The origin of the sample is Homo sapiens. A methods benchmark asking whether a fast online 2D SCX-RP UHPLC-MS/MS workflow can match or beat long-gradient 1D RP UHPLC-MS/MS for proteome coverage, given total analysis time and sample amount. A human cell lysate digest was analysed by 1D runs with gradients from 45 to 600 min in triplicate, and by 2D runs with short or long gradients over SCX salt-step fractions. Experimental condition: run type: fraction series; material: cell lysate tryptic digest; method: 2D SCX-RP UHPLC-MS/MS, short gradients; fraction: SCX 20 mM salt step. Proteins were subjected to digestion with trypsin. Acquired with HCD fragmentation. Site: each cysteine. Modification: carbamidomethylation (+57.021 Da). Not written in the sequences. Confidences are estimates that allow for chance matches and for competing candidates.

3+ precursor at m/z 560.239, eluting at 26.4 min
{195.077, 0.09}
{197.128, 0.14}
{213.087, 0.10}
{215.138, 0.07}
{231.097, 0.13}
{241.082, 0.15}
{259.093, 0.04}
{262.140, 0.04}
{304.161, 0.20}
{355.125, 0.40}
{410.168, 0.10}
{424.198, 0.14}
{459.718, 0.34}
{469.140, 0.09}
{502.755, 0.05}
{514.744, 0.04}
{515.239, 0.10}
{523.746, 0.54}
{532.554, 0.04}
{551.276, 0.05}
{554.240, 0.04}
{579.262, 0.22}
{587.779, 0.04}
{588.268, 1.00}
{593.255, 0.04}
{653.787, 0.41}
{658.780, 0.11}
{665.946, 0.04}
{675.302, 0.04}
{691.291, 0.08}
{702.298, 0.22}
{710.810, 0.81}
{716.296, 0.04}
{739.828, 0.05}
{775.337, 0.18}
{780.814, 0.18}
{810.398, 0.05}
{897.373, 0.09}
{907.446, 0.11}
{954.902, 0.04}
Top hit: EENMQ[+0.9840]QAREEEER
Reliability: 95%
Modifications: deamidation on Q5 | Elemental formula: C64H103N21O30S | Calculated mass: 1677.6900 Da | Protein match: Gamma-taxilin (TXLNG, Q9NUQ3) | Location: 224-236 | Order not fixed by the main ion series: E12-R13
Labelled peaks:
{195.077, 0.09} <?>
{197.128, 0.14} <?>
{213.087, 0.10} <?>
{215.138, 0.07} <?>
{231.097, 0.13} <a2>
{241.082, 0.15} <b2-H2O>
{259.093, 0.04} <b2>
{262.140, 0.04} <?>
{304.161, 0.20} <y2>
{355.125, 0.40} <b3-H2O>
{410.168, 0.10} <?>
{424.198, 0.14} <y6++>
{459.718, 0.34} <y7++>
{469.140, 0.09} <?>
{502.755, 0.05} <?>
{514.744, 0.04} <y8-H2O++>
{515.239, 0.10} <?>
{523.746, 0.54} <y8++>
{532.554, 0.04} <?>
{551.276, 0.05} <?>
{554.240, 0.04} <?>
{579.262, 0.22} <y9-H2O++>
{587.779, 0.04} <?>
{588.268, 1.00} <y9++>
{593.255, 0.04} <?>
{653.787, 0.41} <y10++>
{658.780, 0.11} <?>
{665.946, 0.04} <?>
{675.302, 0.04} <?>
{691.291, 0.08} <y5>
{702.298, 0.22} <y11-NH3++>
{710.810, 0.81} <y11++>
{716.296, 0.04} <?>
{739.828, 0.05} <?>
{775.337, 0.18} <y12++>
{780.814, 0.18} <?>
{810.398, 0.05} <?>
{897.373, 0.09} <?>
{907.446, 0.11} <?>
{954.902, 0.04} <?>